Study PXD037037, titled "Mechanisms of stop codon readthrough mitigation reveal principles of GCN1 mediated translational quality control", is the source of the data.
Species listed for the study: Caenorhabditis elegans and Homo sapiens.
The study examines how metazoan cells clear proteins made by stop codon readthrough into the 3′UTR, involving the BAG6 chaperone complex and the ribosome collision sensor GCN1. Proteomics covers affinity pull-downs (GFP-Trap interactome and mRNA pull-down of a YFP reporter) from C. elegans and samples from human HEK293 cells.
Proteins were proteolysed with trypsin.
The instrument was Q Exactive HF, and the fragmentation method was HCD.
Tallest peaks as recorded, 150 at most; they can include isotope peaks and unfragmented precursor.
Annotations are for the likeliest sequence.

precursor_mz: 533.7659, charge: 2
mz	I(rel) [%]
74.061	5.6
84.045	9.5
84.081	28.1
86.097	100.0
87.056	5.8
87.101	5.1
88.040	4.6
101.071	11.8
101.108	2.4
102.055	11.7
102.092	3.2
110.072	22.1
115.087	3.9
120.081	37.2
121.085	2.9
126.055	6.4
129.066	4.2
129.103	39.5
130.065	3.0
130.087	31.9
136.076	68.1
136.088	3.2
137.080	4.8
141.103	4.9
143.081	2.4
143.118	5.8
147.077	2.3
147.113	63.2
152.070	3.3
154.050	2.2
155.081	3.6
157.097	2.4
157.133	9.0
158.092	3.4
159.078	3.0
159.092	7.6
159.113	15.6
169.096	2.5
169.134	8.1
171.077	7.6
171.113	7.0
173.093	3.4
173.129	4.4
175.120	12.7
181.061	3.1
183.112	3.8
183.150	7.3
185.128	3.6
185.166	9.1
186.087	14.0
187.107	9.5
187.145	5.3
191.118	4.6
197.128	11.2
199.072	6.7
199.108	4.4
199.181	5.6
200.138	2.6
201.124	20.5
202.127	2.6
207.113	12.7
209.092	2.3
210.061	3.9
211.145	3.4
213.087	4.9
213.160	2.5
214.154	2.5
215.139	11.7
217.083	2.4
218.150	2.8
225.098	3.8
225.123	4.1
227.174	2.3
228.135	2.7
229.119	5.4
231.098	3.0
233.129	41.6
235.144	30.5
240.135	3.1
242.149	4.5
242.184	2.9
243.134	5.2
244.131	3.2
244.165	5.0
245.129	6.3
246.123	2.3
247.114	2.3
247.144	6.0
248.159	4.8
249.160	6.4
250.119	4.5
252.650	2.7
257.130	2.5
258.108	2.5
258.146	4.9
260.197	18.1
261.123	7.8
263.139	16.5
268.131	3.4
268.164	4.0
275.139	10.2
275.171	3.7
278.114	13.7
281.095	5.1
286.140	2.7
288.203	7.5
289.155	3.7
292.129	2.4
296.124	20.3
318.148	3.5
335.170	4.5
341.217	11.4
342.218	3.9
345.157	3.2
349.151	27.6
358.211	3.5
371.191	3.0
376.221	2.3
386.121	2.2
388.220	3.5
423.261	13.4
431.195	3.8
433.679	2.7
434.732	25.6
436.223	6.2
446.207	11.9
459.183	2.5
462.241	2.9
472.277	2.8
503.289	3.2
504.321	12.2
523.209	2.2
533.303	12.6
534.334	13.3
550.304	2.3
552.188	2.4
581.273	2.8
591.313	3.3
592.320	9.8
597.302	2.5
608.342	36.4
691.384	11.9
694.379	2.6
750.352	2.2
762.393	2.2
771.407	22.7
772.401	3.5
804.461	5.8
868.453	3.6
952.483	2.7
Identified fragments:
86.10	immonium L/I
136.08	immonium Y
147.11	y_1
129.10	y_1-H2O
608.34	y_5
130.09	y_1-NH3
84.08	immonium K-NH3
349.15	YGQ internal
434.73	y_7 2+
771.41	y_6
296.12	b_3
260.20	y_2
278.11	b_3-H2O
423.26	y_3
446.21	PYGQ internal
101.07	immonium Q
84.05	a_1
171.08	a_2
199.07	b_2
87.10	immonium L/I iso1
137.08	immonium Y iso1
431.20	a_4
868.45	y_7
318.15	PYG internal
268.13	a_3
591.31	y_5-NH3
181.06	b_2-H2O
242.18	y_2-H2O
459.18	b_4
101.11	immonium K
Possible peptides: {"[Gln->pyro-Glu]-QSPYGQYLK": "secure, 99%"}
Monoisotopic mass: 1065.5131 Da | Share of listed intensity explained: 45% | Protein: LiPid Depleted (lpd-9, Q22641) | Location: 77-85 | Observed mass: 1065.517 Da